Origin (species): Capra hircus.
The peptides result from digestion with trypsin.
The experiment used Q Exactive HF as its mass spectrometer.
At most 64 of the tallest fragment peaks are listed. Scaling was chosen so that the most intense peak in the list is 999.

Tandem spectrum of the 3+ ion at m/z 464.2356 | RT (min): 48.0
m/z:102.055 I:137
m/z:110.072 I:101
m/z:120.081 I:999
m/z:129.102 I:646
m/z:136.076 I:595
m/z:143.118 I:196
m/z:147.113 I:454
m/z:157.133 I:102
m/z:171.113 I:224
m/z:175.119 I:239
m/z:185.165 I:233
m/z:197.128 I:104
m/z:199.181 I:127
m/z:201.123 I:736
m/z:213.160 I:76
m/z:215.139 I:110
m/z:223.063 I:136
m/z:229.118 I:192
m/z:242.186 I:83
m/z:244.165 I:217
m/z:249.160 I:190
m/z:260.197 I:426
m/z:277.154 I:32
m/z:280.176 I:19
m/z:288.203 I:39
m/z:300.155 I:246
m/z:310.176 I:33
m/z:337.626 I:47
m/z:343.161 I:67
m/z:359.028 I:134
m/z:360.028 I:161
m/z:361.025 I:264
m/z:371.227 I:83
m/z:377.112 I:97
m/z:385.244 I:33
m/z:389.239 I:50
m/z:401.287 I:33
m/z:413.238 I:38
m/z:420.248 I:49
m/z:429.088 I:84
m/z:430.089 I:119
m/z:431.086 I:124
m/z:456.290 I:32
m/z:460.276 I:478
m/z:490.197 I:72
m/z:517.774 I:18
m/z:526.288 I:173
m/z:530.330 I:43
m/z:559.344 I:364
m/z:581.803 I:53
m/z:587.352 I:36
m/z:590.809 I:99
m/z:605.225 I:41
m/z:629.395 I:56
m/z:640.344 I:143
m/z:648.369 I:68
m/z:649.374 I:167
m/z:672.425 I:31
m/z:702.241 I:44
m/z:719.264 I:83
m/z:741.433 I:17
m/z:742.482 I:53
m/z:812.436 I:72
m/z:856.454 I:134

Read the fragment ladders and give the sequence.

The neutral mass is 1389.685 Da for the 3+ precursor at m/z 464.2356.

Take water plus a proton (19.018) as the start and read the y series from the C-terminus:
y1 147.113: +128.095 = K
y2 260.197: +113.084 = L/I
y3 389.239: +129.042 = E
y4 460.276: +71.037 = A
y5 559.344: +99.068 = V
y6 672.425: +113.081 = L/I
From the last y ion up to MH+: 718.27 = residues not identified by this step

b series, N-terminal residue first, counted from a proton (1.007):
b2 229.118: +228.111 = a mass that would fit D + L/I, or E + V, or M + P
b3 343.161: +114.043 = N
b4 490.197: +147.036 = M(+15.99)
b5 605.225: +115.028 = D
b6 719.264: +114.039 = N

Together the steps give <gap 228.111>NM(ox)DNLVAELK, with each open stretch written as its mass. Mass does not tell L from I, so L stands for either.

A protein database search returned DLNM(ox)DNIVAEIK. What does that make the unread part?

228.111: DL, 228.111 by calculation
Peptide mass: 1389.681 Da (calculated).

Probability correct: 99%
Matched peaks:
- immonium E, 102.055
- y1-H2O, 129.102
- y1, 147.113
- a2, 201.123
- b2, 229.118
- y2-H2O, 242.186
- y2, 260.197
- y5(2+), 280.176
- VAE internal, 300.155
- b3, 343.161
- y3-H2O, 371.227
- NM(ox)D internal, 377.112
- y3, 389.239
- IVAE internal, 413.238
- y4, 460.276
- b4, 490.197
- y5, 559.344
- b5, 605.225
- y6, 672.425
- b6-NH3, 702.241
- b6, 719.264